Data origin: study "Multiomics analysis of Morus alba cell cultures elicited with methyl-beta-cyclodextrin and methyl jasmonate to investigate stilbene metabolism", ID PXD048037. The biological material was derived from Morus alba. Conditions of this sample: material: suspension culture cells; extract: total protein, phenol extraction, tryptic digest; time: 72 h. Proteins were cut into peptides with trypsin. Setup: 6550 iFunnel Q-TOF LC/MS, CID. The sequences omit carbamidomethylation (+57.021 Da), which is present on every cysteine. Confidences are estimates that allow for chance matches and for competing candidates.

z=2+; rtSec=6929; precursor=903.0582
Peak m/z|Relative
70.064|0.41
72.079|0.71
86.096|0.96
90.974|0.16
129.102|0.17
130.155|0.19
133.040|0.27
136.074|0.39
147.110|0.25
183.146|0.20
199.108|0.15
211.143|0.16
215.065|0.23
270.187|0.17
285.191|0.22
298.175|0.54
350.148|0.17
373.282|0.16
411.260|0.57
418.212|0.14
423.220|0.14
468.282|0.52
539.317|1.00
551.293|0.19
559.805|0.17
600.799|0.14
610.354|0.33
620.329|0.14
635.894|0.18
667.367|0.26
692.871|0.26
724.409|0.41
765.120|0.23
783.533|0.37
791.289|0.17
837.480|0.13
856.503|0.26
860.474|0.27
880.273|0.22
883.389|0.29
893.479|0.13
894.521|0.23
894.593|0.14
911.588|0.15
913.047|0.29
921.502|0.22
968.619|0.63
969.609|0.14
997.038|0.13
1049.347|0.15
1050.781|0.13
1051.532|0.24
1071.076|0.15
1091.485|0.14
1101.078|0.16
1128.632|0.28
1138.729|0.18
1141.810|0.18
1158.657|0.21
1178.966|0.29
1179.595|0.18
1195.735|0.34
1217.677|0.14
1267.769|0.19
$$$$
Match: (fo)-VAVLGAAGGIGQPLSLLIK
Estimated confidence: probable, 90%
Modified residues: formylation on the N-terminus
Molecular formula: C83H145N21O23
Calculated monoisotopic mass: 1804.0822 Da
Mass error: +10.9 ppm
Bond coverage: 13 of 18
Protein match: Malate dehydrogenase (L484_015952, W9QNR6)
Neutral mass: 1804.102 Da
Fragment annotation: 70.064 imm(P), 72.079 imm(V), 86.096 imm(L/I), 129.102 y1-H2O, 147.110 y1, 199.108 b2, 211.143 internal PL, 298.175 b3, 373.282 y3, 411.260 b4, 468.282 b5, 539.317 b6, 610.354 b7, 667.367 b8, 724.409 b9, 783.533 y7, 837.480 b10, 894.521 b11, 911.588 y8, 968.619 y9, 1138.729 y11, 1195.735 y12